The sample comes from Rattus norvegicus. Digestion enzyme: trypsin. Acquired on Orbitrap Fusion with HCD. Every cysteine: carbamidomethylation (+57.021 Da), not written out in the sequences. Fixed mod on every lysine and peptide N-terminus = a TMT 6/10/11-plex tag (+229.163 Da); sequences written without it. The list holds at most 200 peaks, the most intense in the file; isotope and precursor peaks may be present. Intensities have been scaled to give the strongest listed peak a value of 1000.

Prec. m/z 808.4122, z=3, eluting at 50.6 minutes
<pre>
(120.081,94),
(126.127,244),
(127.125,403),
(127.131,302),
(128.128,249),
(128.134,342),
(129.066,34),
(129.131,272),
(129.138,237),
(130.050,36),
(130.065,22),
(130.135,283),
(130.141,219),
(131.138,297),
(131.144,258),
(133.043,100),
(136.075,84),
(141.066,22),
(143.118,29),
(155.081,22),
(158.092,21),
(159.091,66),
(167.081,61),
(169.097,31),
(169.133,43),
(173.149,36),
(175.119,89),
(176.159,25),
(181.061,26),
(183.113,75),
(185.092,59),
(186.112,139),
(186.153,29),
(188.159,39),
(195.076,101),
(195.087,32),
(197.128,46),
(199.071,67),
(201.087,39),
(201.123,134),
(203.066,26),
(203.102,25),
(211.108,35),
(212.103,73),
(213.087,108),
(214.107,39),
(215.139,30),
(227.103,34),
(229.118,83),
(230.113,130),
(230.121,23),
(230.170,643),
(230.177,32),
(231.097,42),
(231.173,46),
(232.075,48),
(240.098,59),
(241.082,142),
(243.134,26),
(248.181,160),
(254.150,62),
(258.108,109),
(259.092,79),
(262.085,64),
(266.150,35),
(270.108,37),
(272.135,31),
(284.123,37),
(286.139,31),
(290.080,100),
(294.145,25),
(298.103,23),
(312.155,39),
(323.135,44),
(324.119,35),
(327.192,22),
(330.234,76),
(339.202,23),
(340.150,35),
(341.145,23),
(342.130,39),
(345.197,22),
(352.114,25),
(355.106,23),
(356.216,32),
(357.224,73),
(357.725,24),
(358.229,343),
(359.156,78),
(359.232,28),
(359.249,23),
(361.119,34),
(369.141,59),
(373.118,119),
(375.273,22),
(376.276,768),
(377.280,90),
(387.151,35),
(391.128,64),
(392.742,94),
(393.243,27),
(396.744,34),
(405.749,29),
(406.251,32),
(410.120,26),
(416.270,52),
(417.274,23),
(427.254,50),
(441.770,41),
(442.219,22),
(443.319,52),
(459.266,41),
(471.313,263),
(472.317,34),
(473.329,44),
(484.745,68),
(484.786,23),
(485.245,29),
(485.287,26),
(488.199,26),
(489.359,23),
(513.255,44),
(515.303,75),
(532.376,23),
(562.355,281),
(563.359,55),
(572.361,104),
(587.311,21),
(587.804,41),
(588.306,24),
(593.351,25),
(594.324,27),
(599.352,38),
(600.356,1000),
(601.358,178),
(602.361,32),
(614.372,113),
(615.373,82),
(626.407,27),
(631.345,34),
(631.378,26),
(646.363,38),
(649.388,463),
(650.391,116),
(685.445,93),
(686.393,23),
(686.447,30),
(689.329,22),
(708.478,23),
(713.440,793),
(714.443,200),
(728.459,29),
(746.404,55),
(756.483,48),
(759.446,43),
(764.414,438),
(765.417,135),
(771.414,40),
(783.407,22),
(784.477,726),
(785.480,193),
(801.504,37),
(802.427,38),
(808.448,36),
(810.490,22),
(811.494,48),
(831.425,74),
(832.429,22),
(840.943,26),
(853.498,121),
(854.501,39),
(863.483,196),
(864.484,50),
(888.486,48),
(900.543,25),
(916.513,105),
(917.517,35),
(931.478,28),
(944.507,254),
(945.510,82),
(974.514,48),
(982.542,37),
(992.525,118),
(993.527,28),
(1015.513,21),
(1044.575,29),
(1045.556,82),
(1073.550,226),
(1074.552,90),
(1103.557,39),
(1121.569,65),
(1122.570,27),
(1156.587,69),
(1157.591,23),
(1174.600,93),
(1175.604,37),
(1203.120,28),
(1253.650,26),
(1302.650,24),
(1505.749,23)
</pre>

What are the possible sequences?
QLELACETQEEVDSWK [high, 99%]

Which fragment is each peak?
376.276 is y1 | 562.355 is y2 | 649.388 is y3 | 764.414 is y4 | 863.483 is y5 | 992.525 is y6 | 1121.569 is y7 | 358.229 is b1 | 471.313 is b2 | 600.356 is b3 | 713.440 is b4 | 784.477 is b5 | 944.507 is b6 | 1073.550 is b7 | 1174.600 is b8 | 1302.650 is b9 | 359.249 is y1-NH3 | 631.378 is y3-H2O | 746.404 is y4-H2O | 974.514 is y6-H2O | 1103.557 is y7-H2O | 1156.587 is b8-H2O | 330.234 is a1 | 443.319 is a2 | 572.361 is a3 | 685.445 is a4 | 756.483 is a5 | 916.513 is a6 | 1045.556 is a7 | 201.123 is internal EV-CO | 203.066 is internal DS | 203.102 is internal ET-CO | 211.108 is internal EV-H2O | 212.103 is internal TQ-H2O | 213.087 is internal ET-H2O | 215.139 is internal LE-CO | 229.118 is internal EV | 230.113 is internal TQ | 231.097 is internal ET | 232.075 is internal AC | 240.098 is internal QE-H2O | 241.082 is internal EE-H2O | 243.134 is internal LE | 258.108 is internal QE | 259.092 is internal EE | 262.085 is internal CE-CO | 290.080 is internal CE | 341.145 is internal ETQ-H2O | 356.216 is internal LEL | 359.156 is internal ETQ | 361.119 is internal ACE | 369.141 is internal QEE-H2O | 373.118 is internal CET-H2O | 387.151 is internal QEE | 391.128 is internal CET | 427.254 is internal LELA | 488.199 is internal ETQE | 133.043 is imm C(cam) | 159.091 is imm W | 230.170 is intact tag | 126.127 is tag reporter | 127.125 is tag reporter | 127.131 is tag reporter | 128.128 is tag reporter | 128.134 is tag reporter | 129.131 is tag reporter | 129.138 is tag reporter | 130.135 is tag reporter | 130.141 is tag reporter | 131.138 is tag reporter | 131.144 is tag reporter | 230.121 is internal EV iso1 | 231.173 is intact tag iso1 | 359.232 is b1 iso1 | 377.280 is y1 iso1 | 472.317 is b2 iso1 | 563.359 is y2 iso1 | 601.358 is b3 iso1 | 602.361 is b3 iso2 | 650.391 is y3 iso1 | 686.447 is a4 iso1 | 714.443 is b4 iso1 | 765.417 is y4 iso1 | 785.480 is b5 iso1 | 864.484 is y5 iso1 | 917.517 is a6 iso1 | 945.510 is b6 iso1 | 993.527 is y6 iso1 | 1074.552 is b7 iso1 | 1122.570 is y7 iso1 | 1157.591 is b8-H2O iso1 | 1175.604 is b8 iso1